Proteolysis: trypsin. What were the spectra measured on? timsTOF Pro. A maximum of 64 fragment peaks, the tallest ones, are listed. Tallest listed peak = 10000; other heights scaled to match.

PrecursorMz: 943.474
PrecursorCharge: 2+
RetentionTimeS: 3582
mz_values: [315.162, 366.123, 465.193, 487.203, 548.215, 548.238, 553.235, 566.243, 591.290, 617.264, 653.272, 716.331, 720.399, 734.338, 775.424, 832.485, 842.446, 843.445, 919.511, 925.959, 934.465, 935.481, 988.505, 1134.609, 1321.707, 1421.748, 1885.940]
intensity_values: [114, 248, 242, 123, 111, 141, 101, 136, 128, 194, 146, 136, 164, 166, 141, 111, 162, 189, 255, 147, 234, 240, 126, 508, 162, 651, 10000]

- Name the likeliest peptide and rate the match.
  SDYVTSVSQSLKDDTLK 0.99

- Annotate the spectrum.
  1885.94 precursor, 1421.75 y13, 1134.61 y10, 919.51 y8, 366.12 b3, 465.19 b4, 934.47 precursor-H2O 2+, 734.34 b7-H2O, 842.45 y15 2+, 653.27 b6, 548.24 b5-H2O, 566.24 b5, 591.29 y5, 832.49 y7

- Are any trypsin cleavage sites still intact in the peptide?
  1: after K12.

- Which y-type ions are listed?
  y5, y7, y8, y10, y13 and y15.

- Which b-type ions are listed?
  b3, b4, b5 and b6.

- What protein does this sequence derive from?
  N-acetyl-alpha-D-glucosaminyl L-malate synthase BshA (SAMN05444388_10250, A0A1M5IEC5), residues 145 to 161 (other genes whose proteins hold it: 1).